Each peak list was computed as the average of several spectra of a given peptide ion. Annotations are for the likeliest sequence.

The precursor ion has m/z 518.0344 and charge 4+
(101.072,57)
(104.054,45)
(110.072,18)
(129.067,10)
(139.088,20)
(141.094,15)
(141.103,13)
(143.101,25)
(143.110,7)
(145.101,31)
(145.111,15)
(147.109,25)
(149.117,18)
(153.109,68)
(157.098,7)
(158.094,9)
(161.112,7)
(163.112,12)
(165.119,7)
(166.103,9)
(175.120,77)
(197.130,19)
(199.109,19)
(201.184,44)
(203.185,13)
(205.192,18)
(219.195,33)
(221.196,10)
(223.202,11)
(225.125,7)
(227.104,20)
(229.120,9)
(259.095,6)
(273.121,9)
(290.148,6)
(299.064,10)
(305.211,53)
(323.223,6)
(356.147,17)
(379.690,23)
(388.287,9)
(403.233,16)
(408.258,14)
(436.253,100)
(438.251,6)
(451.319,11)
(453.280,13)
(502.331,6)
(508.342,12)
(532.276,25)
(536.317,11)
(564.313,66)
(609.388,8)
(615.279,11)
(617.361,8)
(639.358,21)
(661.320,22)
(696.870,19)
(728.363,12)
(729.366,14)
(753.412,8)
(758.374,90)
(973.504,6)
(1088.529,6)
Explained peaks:
  175.120 y(1) +R
  290.148 y(2) +D
  403.233 y(3) +L
  532.276 y(4) +E
  661.320 y(5) +E
  758.374 y(6) +P
  379.690 y(6)^2
  639.358 y(8)^2 +SK[+304.2054]
  696.870 y(9)^2 +D
  753.412 y(10)^2 +I
  436.253 b(1) +[+304.2054]-M
  564.313 b(2) +Q
  158.094 y(1)-NH3
  273.121 y(2)-NH3
  408.258 a(1)
  536.317 a(2)
  199.109 int(PE-CO)
  227.104 int(PE)
  229.120 int(ID)
  259.095 int(EE)
  356.147 int(PEE)
  101.072 immonium Q
  104.054 immonium M
  305.211 intact tag
What it could be:
- [+304.2054]-MQIDSK[+304.2054]PEELDR: 0.99
Molecular formula: C74[13C]14H149N23[15N]2O29S
Bonds covered: 10 of 11
Protein: Chaperone protein ClpB (clpB, P63284)
Location: 403-414
Protein's organism: Escherichia coli
Stretches of unproven order: S5-K6

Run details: The sample derives from Escherichia coli. The fragments were produced by HCD.